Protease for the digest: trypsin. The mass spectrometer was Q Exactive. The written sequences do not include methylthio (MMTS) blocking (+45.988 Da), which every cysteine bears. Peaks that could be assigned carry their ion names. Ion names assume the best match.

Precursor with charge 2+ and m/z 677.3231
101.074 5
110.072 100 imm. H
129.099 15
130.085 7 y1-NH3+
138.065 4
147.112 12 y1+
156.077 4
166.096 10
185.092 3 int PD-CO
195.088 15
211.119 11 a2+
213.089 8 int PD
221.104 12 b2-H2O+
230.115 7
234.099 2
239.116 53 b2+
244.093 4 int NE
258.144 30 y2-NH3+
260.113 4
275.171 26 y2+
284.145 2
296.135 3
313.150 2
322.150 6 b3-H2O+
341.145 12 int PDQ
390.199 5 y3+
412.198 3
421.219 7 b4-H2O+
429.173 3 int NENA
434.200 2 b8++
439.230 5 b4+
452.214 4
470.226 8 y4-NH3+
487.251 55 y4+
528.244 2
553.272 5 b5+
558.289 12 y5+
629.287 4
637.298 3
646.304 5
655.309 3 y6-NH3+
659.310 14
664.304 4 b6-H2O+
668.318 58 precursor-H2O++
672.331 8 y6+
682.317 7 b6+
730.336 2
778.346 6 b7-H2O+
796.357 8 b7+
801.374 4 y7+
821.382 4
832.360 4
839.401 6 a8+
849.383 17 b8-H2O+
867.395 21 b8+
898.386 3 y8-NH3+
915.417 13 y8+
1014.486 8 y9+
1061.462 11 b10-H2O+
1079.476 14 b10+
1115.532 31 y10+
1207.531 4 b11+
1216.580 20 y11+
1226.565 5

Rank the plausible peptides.
HTTVNENAPDQK
Probability: 99%
Competing matches: -

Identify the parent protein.
Ovotransferrin (P02789), residues 229 to 240; it is shared, with other genes numbering 2.

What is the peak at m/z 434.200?
m/z 434.200: b8++, the first 8 residues (HTTVNENA), charge 2+.

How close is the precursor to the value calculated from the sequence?
theoretical_mz=677.3233; error=-0.3 ppm.

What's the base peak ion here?
That's imm. H at m/z 110.072, in other words the immonium ion of histidine.